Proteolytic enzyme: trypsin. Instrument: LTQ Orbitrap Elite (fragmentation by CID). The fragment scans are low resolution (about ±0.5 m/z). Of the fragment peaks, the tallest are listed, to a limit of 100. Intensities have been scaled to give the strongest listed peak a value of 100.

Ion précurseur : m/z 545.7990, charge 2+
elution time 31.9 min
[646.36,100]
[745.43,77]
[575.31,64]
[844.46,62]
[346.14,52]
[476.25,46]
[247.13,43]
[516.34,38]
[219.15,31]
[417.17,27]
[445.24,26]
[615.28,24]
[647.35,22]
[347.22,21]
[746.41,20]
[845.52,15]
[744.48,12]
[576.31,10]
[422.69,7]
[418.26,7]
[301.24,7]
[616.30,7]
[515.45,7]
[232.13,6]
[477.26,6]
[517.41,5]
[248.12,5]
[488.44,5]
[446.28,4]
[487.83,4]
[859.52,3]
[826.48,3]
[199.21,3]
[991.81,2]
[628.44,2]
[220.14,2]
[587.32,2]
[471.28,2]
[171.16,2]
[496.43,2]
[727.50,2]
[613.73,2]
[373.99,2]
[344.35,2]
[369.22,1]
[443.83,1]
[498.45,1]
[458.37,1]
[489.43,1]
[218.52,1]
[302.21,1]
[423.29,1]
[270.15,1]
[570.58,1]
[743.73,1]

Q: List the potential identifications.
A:
#1 VFVVAVEDGR - 0.99

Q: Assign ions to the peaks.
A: {"a2": 219.15, "y2": 232.13, "b2": 247.13, "b3": 346.14, "y3": 347.22, "a4": 417.17, "y8++": 422.69, "b4": 445.24, "b4 iso1": 446.28, "y4": 476.25, "y4 iso1": 477.26, "a5": 488.44, "b5": 516.34, "b5 iso1": 517.41, "y5": 575.31, "y5 iso1": 576.31, "a6": 587.32, "b6": 615.28, "b6 iso1": 616.30, "y6-H2O": 628.44, "y6": 646.36, "y6 iso1": 647.35, "b7": 744.48, "y7": 745.43, "y7 iso1": 746.41, "y8-H2O": 826.48, "y8": 844.46, "y8 iso1": 845.52, "b8": 859.52}

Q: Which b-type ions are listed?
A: b2, b3, b4, b5, b6, b7 and b8.

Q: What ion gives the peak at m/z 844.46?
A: For m/z 844.46, the assignment is y8: the last 8 residues (VVAVEDGR), charge 1+.

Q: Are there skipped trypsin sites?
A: No missed cleavages.

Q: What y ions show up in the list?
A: y2, y3, y4, y5, y6, y7 and y8.